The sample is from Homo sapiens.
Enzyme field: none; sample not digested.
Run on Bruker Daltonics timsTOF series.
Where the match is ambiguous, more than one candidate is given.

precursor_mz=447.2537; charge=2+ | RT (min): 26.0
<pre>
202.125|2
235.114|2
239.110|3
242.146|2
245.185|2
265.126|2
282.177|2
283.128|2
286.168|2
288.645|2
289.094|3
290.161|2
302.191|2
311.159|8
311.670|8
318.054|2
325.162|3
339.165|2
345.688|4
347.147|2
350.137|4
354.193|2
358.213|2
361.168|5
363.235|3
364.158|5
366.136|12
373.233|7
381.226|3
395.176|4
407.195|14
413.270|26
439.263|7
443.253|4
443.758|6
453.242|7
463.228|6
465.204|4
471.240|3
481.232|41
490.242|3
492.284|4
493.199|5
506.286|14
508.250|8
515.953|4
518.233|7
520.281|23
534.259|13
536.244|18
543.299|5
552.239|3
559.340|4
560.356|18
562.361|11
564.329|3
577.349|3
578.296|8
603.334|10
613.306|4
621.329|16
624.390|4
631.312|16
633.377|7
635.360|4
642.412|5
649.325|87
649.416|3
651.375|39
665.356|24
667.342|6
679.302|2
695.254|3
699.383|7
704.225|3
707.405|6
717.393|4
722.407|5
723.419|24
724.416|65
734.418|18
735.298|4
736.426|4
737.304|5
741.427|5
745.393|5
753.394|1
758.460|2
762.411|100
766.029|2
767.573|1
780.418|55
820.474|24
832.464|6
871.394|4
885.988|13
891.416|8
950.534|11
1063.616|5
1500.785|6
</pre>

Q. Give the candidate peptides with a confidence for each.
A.
  LETHPALL (99%)

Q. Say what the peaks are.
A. 245.185 = y2, 282.177 = int. PAL, 325.162 = b6(2+), 407.195 = int. THPA, 413.270 = y4, 453.242 = a4, 463.228 = b4-18, 465.204 = int. ETHP, 481.232 = b4, 578.296 = b5, 621.329 = a6, 631.312 = b6-18, 633.377 = y6-18, 649.325 = b6, 651.375 = y6, 734.418 = a7, 762.411 = b7, 780.418 = y7